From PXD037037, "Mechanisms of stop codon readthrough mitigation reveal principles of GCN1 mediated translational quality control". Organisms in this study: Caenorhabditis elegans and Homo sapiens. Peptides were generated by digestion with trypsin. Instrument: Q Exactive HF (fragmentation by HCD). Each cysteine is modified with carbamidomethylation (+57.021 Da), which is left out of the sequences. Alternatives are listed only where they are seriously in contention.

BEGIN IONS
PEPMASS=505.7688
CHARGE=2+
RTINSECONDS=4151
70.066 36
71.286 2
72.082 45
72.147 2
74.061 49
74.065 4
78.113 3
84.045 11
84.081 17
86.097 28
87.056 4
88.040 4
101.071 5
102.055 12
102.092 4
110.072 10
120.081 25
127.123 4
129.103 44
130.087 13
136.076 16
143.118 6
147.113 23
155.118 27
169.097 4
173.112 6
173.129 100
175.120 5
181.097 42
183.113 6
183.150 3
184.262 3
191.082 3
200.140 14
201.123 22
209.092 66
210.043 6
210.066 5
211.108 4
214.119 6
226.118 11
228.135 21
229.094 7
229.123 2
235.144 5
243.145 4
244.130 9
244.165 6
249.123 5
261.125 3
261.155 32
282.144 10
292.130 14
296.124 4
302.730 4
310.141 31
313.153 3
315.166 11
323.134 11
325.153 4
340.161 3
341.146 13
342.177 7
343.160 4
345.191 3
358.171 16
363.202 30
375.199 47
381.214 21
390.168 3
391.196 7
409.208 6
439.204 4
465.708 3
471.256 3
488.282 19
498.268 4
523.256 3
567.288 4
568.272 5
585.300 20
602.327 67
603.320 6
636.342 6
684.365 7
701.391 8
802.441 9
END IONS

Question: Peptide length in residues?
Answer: Length: 9 residues.

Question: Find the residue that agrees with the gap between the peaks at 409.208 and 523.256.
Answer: Observed difference: 114.048. Matching residue: asparagine (N). Residue mass: 114.043.

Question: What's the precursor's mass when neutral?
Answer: Result 1009.523 Da; calc: (m/z − 1.00728) × 2.

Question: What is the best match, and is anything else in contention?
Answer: (-17.03)-QPTVNLNNK
Probability: 99%
Lower-ranked matches: none in contention

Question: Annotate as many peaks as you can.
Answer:
int TV-CO 173.129
y5 602.327
b2 209.092
Imm-T 74.061
y3 375.199
Imm-V 72.082
y1-H2O 129.103
a2 181.097
Imm-P 70.066
y2 261.155
b3 310.141
Imm-L/I 86.097
y1 147.113
int TV 201.123
int NL 228.135
a4 381.214
y5-NH3 585.300
y4 488.282
Imm-K-NH3 84.081
y3-NH3 358.171
int NL-CO 200.140
b3-H2O 292.130
y1-NH3 130.087
a1 84.045
int TVN 315.166
a3 282.144
y7 802.441
y2-NH3 244.130
y6 701.391
int NN 229.094
y6-NH3 684.365
b4-H2O 391.196
int NLN 342.177
int TV-H2O 183.113
b4 409.208
b6 636.342
int VN 214.119
Imm-Q 101.071
y2-H2O 243.145
Imm-N 87.056
b2-H2O 191.082
y4-NH3 471.256
b5 523.256

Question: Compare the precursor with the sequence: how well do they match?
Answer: We calculate m/z 505.7669, so the error is +3.7 ppm.

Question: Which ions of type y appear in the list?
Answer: y1, y2, y3, y4, y5, y6 and y7.

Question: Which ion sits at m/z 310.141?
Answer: m/z 310.141 is assigned as b3, that is, the first 3 residues (QPT), charge 1+.